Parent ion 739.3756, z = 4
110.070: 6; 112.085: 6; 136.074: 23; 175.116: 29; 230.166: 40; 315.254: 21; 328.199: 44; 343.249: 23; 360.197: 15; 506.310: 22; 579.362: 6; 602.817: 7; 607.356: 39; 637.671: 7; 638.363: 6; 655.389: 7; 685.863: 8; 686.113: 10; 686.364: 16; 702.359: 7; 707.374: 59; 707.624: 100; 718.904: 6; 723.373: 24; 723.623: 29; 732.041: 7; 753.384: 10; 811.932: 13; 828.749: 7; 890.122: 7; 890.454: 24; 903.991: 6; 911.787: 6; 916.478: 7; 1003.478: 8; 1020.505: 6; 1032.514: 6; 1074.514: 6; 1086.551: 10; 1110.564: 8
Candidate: (+229.16)-IYTPM(+15.99)EYK(+229.16)GELASYDM(+15.99)QLRR
Estimated confidence: probable
Calculated monoisotopic mass: 2953.5083 Da
Precursor error: -11.9 ppm
Matched intensity: 51%
Bonds covered: 5 of 19
Neutral mass: 2953.473 Da
Order not shown by the fragments: P4-D15, M16-R19
Assignments: 112.09 -> immonium R-NH3; 136.07 -> immonium Y; 175.12 -> y1+; 230.17 -> whole tag; 315.25 -> a1+; 328.20 -> y5-CH4SO++; 343.25 -> b1+; 360.20 -> y5++; 506.31 -> b2+; 579.36 -> a3+; 607.36 -> b3+; 655.39 -> y5-CH4SO+; 702.36 -> y5-NH3+; 723.37 -> precursor-CH4SO++++; 723.62 -> precursor-CH4SO++++ isotope; 916.48 -> b6-CH4SO+; 1020.51 -> y8-CH4SO+

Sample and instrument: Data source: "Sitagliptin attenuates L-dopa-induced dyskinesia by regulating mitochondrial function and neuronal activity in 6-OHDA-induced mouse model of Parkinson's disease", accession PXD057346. The biological material was derived from Mus musculus. Protein digestion was performed with trypsin. Acquisition details: instrument Orbitrap Exploris 240, fragmentation HCD.